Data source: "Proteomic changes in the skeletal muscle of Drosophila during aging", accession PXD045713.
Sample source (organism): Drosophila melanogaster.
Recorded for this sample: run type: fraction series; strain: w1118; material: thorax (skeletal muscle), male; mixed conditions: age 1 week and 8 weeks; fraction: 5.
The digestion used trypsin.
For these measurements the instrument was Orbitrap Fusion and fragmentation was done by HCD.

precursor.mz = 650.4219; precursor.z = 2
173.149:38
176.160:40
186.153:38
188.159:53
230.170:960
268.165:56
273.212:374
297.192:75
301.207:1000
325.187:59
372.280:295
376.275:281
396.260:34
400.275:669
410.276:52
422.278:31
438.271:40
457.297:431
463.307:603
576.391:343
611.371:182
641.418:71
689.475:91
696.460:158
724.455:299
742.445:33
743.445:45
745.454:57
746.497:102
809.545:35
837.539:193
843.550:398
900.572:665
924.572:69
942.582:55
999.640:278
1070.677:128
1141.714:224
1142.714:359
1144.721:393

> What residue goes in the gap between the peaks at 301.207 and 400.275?
The match is valine (V): gap 99.068, residue mass 99.068.

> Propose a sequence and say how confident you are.
(+229.16)-AVGPGLISK(+229.16)
Confidence: secure

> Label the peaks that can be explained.
376.275 -> y1+, 463.307 -> y2+, 576.391 -> y3+, 689.475 -> y4+, 746.497 -> y5+, 843.550 -> y6+, 422.278 -> y6++, 900.572 -> y7+, 999.640 -> y8+, 301.207 -> b1+, 400.275 -> b2+, 457.297 -> b3+, 611.371 -> b5+, 724.455 -> b6+, 837.539 -> b7+, 924.572 -> b8+, 273.212 -> a1+, 372.280 -> a2+, 696.460 -> a6+, 809.545 -> a7+, 641.418 -> precursor-H2O++, 268.165 -> int(PGL), 325.187 -> int(GPGL), 230.170 -> cleaved tag

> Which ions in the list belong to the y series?
y1, y2, y3, y4, y5, y6, y7 and y8.